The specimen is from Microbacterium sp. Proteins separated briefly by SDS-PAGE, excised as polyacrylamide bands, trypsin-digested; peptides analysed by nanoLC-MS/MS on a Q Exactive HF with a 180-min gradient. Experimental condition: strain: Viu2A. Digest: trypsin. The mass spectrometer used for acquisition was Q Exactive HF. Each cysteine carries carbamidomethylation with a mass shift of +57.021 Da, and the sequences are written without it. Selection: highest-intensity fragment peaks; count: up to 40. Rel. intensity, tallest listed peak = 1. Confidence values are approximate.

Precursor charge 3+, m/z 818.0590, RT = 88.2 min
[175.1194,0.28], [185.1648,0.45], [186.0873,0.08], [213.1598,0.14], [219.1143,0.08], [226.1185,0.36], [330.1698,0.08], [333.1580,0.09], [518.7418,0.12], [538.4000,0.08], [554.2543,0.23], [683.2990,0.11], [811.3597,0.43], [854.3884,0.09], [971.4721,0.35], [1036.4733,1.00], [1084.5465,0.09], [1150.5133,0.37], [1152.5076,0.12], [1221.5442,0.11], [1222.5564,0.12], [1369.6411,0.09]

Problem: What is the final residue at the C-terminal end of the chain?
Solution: Arginine, R.

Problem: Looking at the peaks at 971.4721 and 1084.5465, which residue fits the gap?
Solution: The peaks are 113.0744 apart, matching leucine or isoleucine (L/I) with residue mass 113.0841.

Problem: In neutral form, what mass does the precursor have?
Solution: Using (m/z − 1.00728) × 3, the mass is 2451.155 Da.

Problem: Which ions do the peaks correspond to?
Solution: {"y1 +R": 175.1194, "y4 +YTD": 554.2543, "y5 +E": 683.2990, "y6 +Q": 811.3597, "y8 +PQ": 1036.4733, "y8^2": 518.7418, "y9 +N": 1150.5133, "y10 +A": 1221.5442, "b2 +IV": 213.1598, "b9": 971.4721, "b10 +I": 1084.5465, "y14-18^2": 854.3884, "a2": 185.1648, "internal-QG": 186.0873, "internal-FA": 219.1143, "internal-PQ": 226.1185, "internal-FAN": 333.1580, "y10 isotope": 1222.5564}

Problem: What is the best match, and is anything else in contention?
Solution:
* IVEQGTVDEIFANPQQEYTDR [near certain, 99%]

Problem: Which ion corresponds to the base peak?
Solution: m/z: 1036.4733 | Ion: y8 | Description: the last 8 residues (PQQEYTDR), charge 1+

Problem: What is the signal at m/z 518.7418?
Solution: mz=518.7418; ion=y8^2; description=the last 8 residues (PQQEYTDR), charge 2+

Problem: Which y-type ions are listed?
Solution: y1, y4, y5, y6, y8, y9 and y10.

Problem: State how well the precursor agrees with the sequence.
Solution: Computed m/z 818.0591, giving -0.1 ppm error.